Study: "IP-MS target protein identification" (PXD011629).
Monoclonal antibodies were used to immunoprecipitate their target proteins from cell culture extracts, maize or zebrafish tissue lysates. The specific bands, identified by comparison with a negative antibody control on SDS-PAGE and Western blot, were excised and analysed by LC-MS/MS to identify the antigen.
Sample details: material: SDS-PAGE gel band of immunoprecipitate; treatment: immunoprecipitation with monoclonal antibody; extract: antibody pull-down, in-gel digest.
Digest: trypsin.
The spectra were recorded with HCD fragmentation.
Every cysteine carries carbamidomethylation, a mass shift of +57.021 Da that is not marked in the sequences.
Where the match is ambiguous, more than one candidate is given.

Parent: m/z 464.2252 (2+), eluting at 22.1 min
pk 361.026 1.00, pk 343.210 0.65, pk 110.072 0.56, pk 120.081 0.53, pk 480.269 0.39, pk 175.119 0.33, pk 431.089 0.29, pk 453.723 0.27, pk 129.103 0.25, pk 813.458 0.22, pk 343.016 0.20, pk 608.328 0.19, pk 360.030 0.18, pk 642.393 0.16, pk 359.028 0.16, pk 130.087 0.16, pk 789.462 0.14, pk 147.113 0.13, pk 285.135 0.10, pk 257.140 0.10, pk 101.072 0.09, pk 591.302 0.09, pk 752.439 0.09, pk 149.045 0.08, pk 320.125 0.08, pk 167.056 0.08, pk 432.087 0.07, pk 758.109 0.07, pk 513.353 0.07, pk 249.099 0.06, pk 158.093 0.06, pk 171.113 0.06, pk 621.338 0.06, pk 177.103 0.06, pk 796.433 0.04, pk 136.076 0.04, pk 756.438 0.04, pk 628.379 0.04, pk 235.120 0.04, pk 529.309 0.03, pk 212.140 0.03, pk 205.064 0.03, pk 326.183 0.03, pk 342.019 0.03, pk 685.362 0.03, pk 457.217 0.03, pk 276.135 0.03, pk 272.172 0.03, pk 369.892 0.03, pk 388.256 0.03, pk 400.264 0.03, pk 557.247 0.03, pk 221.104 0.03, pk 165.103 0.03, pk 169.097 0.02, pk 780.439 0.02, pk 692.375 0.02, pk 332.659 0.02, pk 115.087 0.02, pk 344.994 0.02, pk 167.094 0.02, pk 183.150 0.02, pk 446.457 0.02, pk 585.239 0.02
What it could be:
#1 DGFQHPAR: 0.98
PTMs: none; Monoisotopic mass: 926.4359 Da; Precursor mass error: -0.0 ppm; Cleavages seen: 4 of 7; Protein: Cell division cycle and apoptosis regulator protein 1 (CCAR1, Q8IX12); Position in protein: 476-483; Precursor neutral mass: 926.436 Da
Peak annotations:
- y_1, 175.119
- y_3, 343.210
- y_4, 480.269
- y_5, 608.328
- b_3, 320.125
- b_5, 585.239
- y_1-NH3, 158.093
- y_3-NH3, 326.183
- y_5-NH3, 591.302
- a_5, 557.247
- Q immonium, 101.072
- H immonium, 110.072
- F immonium, 120.081